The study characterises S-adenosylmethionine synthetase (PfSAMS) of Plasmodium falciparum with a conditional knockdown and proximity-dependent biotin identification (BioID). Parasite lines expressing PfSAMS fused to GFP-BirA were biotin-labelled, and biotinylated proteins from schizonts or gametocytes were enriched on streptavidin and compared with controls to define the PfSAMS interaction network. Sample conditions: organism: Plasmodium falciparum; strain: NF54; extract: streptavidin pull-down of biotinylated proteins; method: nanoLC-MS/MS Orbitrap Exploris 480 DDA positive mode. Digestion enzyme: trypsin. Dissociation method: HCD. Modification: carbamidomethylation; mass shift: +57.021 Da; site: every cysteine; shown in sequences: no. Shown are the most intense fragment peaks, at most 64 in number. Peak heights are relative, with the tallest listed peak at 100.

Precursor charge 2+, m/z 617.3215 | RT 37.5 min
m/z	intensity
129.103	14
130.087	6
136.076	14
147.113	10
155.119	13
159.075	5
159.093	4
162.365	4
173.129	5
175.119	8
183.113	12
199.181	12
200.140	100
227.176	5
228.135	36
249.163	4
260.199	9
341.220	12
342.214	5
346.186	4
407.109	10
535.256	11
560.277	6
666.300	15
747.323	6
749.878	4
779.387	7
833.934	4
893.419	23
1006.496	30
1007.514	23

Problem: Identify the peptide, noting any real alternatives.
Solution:
1. NILNIMCDIK 0.99

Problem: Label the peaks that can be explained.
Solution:
m/z 129.103: y1-H2O
m/z 130.087: y1-NH3
m/z 147.113: y1
m/z 199.181: int(IL-CO)
m/z 200.140: a2
m/z 227.176: int(IL)
m/z 228.135: b2
m/z 260.199: y2
m/z 341.220: b3
m/z 407.109: int(MCD)
m/z 535.256: y4
m/z 666.300: y5
m/z 779.387: y6
m/z 893.419: y7
m/z 1006.496: y8

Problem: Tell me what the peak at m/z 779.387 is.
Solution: The signal at m/z 779.387 corresponds to y6, namely the last 6 residues (IMCDIK), charge 1+.

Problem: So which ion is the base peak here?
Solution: m/z 200.140 is labelled a2, which refers to the first 2 residues (NI), charge 1+, minus CO.